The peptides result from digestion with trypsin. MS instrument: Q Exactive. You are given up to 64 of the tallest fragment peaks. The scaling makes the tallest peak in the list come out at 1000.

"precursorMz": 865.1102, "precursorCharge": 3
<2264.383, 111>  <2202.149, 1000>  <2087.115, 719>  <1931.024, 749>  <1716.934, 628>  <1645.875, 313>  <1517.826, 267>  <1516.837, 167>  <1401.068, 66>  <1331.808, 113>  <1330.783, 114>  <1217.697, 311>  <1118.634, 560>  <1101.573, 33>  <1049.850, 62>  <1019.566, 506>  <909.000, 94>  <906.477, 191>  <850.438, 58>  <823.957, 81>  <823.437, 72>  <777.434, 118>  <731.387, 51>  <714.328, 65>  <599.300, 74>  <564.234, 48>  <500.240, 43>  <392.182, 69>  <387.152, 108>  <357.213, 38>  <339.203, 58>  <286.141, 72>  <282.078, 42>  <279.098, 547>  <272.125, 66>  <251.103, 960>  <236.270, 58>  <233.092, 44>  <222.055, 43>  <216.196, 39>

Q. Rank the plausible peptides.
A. DYLDGVDVAEGELVVLENVRFNK
Certainty: 0.99

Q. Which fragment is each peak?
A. {"a2": 251.10, "int DGV": 272.13, "b2": 279.10, "int LDG": 286.14, "int DGVD": 387.15, "b3": 392.18, "b5": 564.23, "y6": 777.43, "y14²⁺": 823.44, "y7": 906.48, "y8": 1019.57, "y20²⁺": 1101.57, "y9": 1118.63, "y10": 1217.70, "y11": 1330.78, "y13": 1516.84, "y14": 1645.88, "y15": 1716.93, "y17": 1931.02, "y19": 2087.12, "y20": 2202.15}

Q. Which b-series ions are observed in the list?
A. b2, b3 and b5.

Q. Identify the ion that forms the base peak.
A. m/z: 2202.149 | Ion: y20 | Description: the last 20 residues (DGVDVAEGELVVLENVRFNK), charge 1+

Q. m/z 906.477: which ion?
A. Assignment for m/z 906.477: y7, i.e. the last 7 residues (ENVRFNK), charge 1+.

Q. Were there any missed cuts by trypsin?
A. The missed-cleavage count is 1, with no cut after R20.